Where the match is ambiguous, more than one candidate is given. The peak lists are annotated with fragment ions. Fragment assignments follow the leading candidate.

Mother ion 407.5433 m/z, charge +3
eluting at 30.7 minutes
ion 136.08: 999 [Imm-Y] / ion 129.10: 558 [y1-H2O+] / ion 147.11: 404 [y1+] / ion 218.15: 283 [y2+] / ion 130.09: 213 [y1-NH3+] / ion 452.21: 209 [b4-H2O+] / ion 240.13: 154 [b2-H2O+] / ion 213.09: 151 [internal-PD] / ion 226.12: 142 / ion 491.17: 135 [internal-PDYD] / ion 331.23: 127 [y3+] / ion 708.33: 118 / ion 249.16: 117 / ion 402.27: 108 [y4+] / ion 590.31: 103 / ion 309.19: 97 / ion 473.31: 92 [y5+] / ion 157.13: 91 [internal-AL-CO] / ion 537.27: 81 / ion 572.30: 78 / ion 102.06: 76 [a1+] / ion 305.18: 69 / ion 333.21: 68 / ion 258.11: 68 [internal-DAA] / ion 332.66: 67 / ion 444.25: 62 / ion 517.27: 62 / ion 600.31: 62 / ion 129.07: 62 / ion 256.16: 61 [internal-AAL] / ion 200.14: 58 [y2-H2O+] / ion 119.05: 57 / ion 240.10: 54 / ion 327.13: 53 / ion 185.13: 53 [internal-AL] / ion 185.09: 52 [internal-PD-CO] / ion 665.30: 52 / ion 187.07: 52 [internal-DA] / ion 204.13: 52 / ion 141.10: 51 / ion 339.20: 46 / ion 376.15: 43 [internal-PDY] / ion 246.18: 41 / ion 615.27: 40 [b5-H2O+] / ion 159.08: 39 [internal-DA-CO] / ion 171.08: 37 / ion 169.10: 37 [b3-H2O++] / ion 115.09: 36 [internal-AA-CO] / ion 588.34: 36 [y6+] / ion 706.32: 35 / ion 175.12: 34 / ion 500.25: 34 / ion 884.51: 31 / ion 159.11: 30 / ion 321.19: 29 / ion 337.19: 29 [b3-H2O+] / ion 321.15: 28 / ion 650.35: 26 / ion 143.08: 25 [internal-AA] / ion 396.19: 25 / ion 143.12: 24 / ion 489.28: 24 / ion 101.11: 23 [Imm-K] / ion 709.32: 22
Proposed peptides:
1. EKPDYDAALAK [very strong, 99%]
Formula: C54H85N13O19 | Calculated monoisotopic mass: 1219.6085 Da | Mass error: -0.3 ppm | Share of listed intensity explained: 68% | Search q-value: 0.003 | From protein: Lipoprotein (HMPREF9195_00249, A0AA87NRG9) | Measured neutral mass: 1219.608 Da | Order not shown by the fragments: E1-Y5

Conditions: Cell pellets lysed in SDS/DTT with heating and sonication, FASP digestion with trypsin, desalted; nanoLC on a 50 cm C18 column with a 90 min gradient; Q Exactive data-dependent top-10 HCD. Experimental condition: material: cell pellet. enzyme=trypsin. Mass spectrometer: Q Exactive.